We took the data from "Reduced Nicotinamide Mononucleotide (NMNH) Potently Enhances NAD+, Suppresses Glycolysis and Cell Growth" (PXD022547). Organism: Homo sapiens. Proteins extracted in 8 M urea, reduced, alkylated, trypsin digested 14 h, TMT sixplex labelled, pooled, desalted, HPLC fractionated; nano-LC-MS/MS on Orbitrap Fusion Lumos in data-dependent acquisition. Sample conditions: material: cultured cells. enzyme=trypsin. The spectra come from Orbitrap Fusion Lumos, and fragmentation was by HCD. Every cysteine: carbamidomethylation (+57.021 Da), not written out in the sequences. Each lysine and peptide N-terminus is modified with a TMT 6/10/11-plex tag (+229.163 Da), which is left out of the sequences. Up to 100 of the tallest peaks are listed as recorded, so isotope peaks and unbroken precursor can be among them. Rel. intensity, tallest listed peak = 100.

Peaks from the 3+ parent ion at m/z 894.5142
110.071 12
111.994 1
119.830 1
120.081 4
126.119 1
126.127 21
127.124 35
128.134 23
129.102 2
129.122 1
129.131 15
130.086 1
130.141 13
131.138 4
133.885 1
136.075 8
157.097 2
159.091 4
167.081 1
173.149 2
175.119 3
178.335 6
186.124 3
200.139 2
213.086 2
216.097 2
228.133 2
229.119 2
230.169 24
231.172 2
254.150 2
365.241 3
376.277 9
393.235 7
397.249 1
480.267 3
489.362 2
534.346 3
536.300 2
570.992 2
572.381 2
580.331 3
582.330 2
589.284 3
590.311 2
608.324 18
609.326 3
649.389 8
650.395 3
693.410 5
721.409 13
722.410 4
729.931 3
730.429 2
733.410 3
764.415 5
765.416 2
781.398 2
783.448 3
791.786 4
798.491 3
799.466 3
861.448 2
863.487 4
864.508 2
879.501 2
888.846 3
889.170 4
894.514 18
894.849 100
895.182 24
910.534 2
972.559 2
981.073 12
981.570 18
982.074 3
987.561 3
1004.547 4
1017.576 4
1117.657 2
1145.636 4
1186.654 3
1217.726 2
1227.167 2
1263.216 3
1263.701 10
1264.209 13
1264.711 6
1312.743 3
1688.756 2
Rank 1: YSQIPSVLVMNKVDCLK, probability 0.99
Molecular formula: C112[13C]12H208N25[15N]3O32S2
Calculated monoisotopic mass: 2680.5265 Da
Precursor error: -2.1 ppm
Backbone bonds with an ion: 11 of 16
From protein: GTPase Era, mitochondrial (ERAL1, O75616)
Residues: 226-242
Organism: Homo sapiens
Observed mass: 2680.521 Da
Residues whose order the peaks leave open: P5-L8, M10-K12
Fragment assignments: 126.119 is reporter ion, 126.127 is reporter ion, 127.124 is reporter ion, 128.134 is reporter ion, 129.131 is reporter ion, 130.141 is reporter ion, 131.138 is reporter ion, 136.075 is Y immonium, 230.169 is whole tag, 231.172 is whole tag isotope, 365.241 is a1, 376.277 is y1, 393.235 is b1, 480.267 is b2, 489.362 is y2, 580.331 is a3, 590.311 is b3-18, 608.324 is b3, 609.326 is b3 isotope, 649.389 is y3, 650.395 is y3 isotope, 693.410 is a4, 721.409 is b4, 722.410 is b4 isotope, 733.410 is y8^2+, 764.415 is y4, 765.416 is y4 isotope, 863.487 is y5, 888.846 is parent-17^3+, 894.514 is parent^3+, 972.559 is y13-17^2+, 981.073 is y13^2+, 981.570 is y13^2+ isotope, 982.074 is y13^2+ 2nd isotope, 1117.657 is b8